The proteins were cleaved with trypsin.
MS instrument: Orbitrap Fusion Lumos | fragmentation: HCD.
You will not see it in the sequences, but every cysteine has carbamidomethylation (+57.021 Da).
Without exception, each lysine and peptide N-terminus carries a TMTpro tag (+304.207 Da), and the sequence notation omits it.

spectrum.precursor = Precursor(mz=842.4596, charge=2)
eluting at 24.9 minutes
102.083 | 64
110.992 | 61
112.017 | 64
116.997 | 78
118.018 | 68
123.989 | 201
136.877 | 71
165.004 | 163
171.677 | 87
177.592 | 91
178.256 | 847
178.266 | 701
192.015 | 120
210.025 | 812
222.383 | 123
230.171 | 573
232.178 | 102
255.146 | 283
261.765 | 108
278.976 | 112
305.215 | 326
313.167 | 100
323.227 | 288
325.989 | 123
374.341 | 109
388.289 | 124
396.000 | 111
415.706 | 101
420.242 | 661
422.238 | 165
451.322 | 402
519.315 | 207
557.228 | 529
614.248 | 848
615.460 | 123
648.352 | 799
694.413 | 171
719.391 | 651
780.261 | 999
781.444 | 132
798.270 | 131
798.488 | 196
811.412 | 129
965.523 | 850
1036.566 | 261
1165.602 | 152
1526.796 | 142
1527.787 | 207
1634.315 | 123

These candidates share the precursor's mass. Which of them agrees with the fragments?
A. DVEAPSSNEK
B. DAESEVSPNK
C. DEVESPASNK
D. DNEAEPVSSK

Answer: A
Matched b and y ion counts: 10 for A, 2 for B, 4 for C and 2 for D.

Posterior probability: 0.99
Labelled peaks:
- cleaved tag, 305.215
- b1, 420.242
- y1, 451.322
- b2, 519.315
- b3, 648.352
- y3, 694.413
- b4, 719.391
- y4, 781.444
- y6, 965.523
- y7, 1036.566
- y8, 1165.602